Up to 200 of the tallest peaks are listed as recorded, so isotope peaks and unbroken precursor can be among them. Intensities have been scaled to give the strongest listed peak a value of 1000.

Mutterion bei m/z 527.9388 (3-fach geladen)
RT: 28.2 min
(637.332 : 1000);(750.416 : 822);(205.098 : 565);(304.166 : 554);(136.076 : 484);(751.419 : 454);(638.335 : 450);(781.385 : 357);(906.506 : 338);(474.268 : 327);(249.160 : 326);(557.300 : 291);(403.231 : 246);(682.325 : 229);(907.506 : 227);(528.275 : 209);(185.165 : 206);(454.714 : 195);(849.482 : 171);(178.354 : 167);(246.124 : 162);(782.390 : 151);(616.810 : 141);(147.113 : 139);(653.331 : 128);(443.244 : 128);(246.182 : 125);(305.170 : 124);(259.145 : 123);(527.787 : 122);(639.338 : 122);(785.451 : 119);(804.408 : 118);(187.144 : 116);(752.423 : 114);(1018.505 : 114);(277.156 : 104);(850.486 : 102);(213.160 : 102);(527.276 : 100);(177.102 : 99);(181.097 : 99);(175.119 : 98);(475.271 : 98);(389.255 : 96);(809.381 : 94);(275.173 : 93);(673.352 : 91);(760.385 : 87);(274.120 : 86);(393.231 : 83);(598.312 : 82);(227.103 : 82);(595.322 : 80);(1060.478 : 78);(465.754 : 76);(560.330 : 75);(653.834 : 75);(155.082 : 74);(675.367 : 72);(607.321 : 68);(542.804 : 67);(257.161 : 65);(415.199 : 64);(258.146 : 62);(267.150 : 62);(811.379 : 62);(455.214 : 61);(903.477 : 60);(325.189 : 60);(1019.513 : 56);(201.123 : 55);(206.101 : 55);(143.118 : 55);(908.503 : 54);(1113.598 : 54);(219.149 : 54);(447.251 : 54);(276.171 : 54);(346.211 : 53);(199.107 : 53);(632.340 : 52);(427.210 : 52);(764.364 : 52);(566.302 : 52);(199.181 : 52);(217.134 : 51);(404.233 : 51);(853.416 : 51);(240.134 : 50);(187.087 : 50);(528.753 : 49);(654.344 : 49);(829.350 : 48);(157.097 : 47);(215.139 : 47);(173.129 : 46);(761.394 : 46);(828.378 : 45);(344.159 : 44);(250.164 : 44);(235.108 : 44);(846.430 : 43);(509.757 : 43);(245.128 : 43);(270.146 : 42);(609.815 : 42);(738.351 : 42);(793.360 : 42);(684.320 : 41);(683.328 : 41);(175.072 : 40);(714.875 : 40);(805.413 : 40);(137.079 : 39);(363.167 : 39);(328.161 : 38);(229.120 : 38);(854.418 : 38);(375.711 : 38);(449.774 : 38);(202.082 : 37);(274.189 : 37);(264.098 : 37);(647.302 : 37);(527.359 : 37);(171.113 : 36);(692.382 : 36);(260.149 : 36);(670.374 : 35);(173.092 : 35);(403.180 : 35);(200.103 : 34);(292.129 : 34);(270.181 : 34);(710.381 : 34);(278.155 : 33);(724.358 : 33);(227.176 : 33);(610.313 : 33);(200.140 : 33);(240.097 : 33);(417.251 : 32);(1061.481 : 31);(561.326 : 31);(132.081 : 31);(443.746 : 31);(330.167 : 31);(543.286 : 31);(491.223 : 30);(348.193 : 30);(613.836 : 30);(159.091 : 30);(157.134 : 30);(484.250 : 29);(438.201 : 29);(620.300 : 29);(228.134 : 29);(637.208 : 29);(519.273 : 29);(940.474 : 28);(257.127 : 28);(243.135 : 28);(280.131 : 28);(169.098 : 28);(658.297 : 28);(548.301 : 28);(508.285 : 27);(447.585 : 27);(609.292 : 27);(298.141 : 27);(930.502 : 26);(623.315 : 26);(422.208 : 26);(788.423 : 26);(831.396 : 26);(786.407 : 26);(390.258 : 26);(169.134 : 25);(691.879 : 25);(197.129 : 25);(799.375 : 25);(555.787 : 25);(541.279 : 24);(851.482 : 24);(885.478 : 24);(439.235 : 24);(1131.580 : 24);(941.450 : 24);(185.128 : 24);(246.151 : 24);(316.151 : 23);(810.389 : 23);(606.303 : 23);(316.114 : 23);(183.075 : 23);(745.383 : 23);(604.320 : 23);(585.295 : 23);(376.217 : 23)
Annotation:
147.113  y1 +K
246.182  y2 +V
675.367  y6
804.408  y7 +E
903.477  y8 +V
1018.505  y9 +D
509.757  y9 2+
1131.580  y10 +L
566.302  y10 2+
609.815  y11 2+ +S
653.331  y12 2+ +S
277.156  b2 +YL
786.407  y7-H2O
259.145  b2-H2O
760.385  b7-H2O
249.160  a2
298.141  internal SLD-H2O
316.114  internal EDA
316.151  internal SLD
403.180  internal SSLD
136.076  Imm-Y
137.079  Imm-Y M+1
250.164  a2 M+1
260.149  b2-H2O M+1
610.313  y11 2+ M+1
653.834  y12 2+ M+1
761.394  b7-H2O M+1
805.413  y7 M+1
1019.513  y9 M+1
Matches:
  YLSSLDVEDAKDVK (prob. 0.99)
Calculated mass: 1580.7934 Da
Matched intensity: 15%
Bonds covered: 9 of 13
Measured neutral mass: 1580.795 Da
Order not shown by the fragments: Y1-L2, D9-D12
Probable second peptide in the scan: FGVIYAGAQK (2+), giving b2 205.098, y2 275.173, b3 304.166, y3 346.211, y4 403.231, b4 417.251, y5 474.268, y6 637.332, y7 750.416, y8 849.482, y9 906.506

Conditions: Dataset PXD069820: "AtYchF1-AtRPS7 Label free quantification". In terms of species, the sample is from Arabidopsis thaliana. Sample details: material: whole seedlings; time: 11 days old. The protein sample was treated with trypsin for digestion. Which instrument and fragmentation? Orbitrap Fusion Lumos and HCD.